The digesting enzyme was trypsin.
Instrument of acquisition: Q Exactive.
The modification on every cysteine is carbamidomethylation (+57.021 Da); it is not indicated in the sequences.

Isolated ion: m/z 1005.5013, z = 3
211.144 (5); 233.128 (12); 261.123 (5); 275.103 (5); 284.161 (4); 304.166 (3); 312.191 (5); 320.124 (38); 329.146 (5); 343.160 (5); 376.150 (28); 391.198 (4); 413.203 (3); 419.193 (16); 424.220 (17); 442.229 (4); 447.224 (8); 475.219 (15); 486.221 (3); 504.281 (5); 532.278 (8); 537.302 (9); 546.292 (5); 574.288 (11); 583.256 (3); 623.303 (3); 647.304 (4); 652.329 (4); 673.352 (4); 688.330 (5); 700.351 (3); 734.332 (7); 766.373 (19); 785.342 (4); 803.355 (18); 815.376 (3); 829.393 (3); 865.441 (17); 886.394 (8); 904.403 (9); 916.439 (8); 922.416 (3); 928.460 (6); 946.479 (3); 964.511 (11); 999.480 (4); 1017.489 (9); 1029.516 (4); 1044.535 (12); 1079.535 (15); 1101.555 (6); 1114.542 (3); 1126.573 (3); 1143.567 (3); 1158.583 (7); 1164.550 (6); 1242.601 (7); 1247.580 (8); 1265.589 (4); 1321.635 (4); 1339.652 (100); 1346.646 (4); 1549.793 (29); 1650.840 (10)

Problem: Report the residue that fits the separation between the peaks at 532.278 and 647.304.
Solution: They sit 115.026 apart, and that matches aspartate (D) (residue mass 115.027).

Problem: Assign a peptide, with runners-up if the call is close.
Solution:
1. DGFVLDSSTLETVTPIPYDVVNDLKGGY - 0.99

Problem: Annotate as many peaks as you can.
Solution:
ion	m/z
y12+	1339.652
b3+	320.124
y14+	1549.793
PYD internal	376.150
y7+	766.373
b8-H2O+	803.355
y8+	865.441
y4+	424.220
b4+	419.193
y10+	1079.535
PYDV internal	475.219
PY-CO internal	233.128
y9+	964.511
PYDVV internal	574.288
y15+	1650.840
b10-H2O+	1017.489
b9-H2O+	904.403
y5+	537.302
b5+	532.278
b12-H2O+	1247.580
b7+	734.332
y11+	1242.601
b11+	1164.550
TPI internal	312.191
PI internal	211.144
PY internal	261.123
NDL internal	343.160
a5+	504.281
VND internal	329.146
PYDVVN internal	688.330
y6+	652.329
b6+	647.304
VNDL internal	442.229
a4+	391.198
b13-H2O+	1346.646
b12+	1265.589
y12-H2O+	1321.635
GFV internal	304.166
b9+	922.416

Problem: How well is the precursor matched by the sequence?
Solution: m/z calculated: 1005.5009. Resulting error: +0.4 ppm.

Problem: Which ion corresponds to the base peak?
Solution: The signal at m/z 1339.652 corresponds to y12+, namely the last 12 residues (PYDVVNDLKGGY), charge 1+.